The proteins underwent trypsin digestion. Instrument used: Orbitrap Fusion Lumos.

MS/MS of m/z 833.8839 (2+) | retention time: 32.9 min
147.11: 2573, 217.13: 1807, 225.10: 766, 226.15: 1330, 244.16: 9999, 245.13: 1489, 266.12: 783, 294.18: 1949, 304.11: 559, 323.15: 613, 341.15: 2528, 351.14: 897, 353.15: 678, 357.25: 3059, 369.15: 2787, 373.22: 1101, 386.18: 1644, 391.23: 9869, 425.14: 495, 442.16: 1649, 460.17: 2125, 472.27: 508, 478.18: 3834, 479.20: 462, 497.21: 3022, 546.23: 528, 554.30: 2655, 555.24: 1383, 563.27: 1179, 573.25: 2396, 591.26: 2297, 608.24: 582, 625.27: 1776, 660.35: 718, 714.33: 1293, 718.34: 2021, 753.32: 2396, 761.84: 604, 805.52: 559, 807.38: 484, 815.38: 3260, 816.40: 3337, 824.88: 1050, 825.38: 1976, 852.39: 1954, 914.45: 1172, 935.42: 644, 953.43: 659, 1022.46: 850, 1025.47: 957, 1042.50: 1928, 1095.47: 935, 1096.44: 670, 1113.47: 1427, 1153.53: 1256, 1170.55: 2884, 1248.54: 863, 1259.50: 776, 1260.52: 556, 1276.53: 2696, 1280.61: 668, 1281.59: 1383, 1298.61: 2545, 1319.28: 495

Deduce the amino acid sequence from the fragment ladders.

From precursor m/z 833.8839 and charge 2+, the neutral mass comes to 1665.753 Da.

y series, C-terminal residue first, counted from water plus a proton (19.018):
y1 147.11: +128.09 = K
y2 294.18: +147.07 = F
y3 391.23: +97.05 = P
y4 554.30: +163.07 = Y
y5 714.33: +160.03 = C(+57.02)
y6 815.38: +101.05 = T
y7 914.45: +99.07 = V
y8 1042.50: +128.05 = Q
y9 1170.55: +128.05 = Q
y10 1298.61: +128.06 = Q
Intact peptide (MH+) less the final y ion: 368.15 = a stretch of undetermined residues

b series, reading in from the N-terminus, initial value a proton (1.007):
b 369.15: +368.14 = a stretch of undetermined residues
b 497.21: +128.06 = Q
b 625.27: +128.06 = Q
b 753.32: +128.05 = Q
b 852.39: +99.07 = V
b 953.43: +101.04 = T
b 1113.47: +160.04 = C(+57.02)
b 1276.53: +163.06 = Y
MH+ less water exceeds the last b ion by 372.22, corresponding to a stretch of undetermined residues

From these steps alone: [368.14]QQQVTC[+57.0215]YPFK.

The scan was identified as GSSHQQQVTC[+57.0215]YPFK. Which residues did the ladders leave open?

368.14: GSSH, 368.144 by calculation
Its calculated mass is 1665.757 Da, and the precursor gives 1665.753.

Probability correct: 0.99
Peaks accounted for: 147.11 y1, 217.13 PF-CO internal, 225.10 SH internal, 245.13 PF internal, 266.12 HQ internal, 294.18 y2, 341.15 a4, 351.14 b4-H2O, 353.15 SHQ internal, 369.15 b4, 373.22 y3-H2O, 391.23 y3, 479.20 b5-H2O, 497.21 b5, 554.30 y4, 608.24 b6-NH3, 625.27 b6, 714.33 y5, 718.34 y11^2, 753.32 b7, 815.38 y6, 824.88 parent-H2O^2, 825.38 parent-NH3^2, 852.39 b8, 914.45 y7, 953.43 b9, 1025.47 y8-NH3, 1042.50 y8, 1095.47 b10-H2O, 1096.44 b10-NH3, 1113.47 b10, 1153.53 y9-NH3, 1170.55 y9, 1248.54 a11, 1259.50 b11-NH3, 1276.53 b11, 1280.61 y10-H2O, 1281.59 y10-NH3, 1298.61 y10